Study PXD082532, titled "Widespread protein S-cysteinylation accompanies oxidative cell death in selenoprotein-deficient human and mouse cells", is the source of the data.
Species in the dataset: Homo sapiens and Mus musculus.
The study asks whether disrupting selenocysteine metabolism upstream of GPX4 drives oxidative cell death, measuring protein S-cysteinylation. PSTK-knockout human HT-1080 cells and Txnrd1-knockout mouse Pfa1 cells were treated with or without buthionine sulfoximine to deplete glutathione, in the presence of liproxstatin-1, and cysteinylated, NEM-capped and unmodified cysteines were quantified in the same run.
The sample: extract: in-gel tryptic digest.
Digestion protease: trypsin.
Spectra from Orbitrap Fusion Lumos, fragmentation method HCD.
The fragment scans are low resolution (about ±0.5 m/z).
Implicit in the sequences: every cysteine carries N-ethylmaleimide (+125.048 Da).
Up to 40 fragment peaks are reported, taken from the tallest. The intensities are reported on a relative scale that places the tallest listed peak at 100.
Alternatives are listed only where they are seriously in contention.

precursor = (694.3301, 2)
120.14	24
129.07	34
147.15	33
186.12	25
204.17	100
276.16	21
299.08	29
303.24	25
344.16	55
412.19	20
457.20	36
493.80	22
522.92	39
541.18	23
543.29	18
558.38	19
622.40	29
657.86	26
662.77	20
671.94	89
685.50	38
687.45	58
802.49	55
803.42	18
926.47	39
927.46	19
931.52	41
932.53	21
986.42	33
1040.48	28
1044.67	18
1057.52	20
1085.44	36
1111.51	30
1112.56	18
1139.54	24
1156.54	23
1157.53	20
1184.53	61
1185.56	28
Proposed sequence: CDLEDERVVGK, firm
Theoretical neutral mass: 1386.6449 Da; Error: +0.5 ppm; Intensity explained: 65%; Backbone bonds with an ion: 9 of 10; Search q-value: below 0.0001; Order not fixed by the main ion series: C1-D2
Ion assignments: 129.07 -> y1-H2O, 147.15 -> y1, 186.12 -> y2-H2O, 204.17 -> y2, 303.24 -> y3, 344.16 -> b2, 457.20 -> b3, 493.80 -> b7^2+, 522.92 -> y9^2+, 543.29 -> b8^2+, 558.38 -> y5, 685.50 -> p-H2O^2+, 687.45 -> y6, 802.49 -> y7, 803.42 -> y7 iso1, 931.52 -> y8, 932.53 -> y8 iso1, 986.42 -> b7, 1044.67 -> y9, 1057.52 -> a8, 1085.44 -> b8, 1156.54 -> a9, 1184.53 -> b9, 1185.56 -> b9 iso1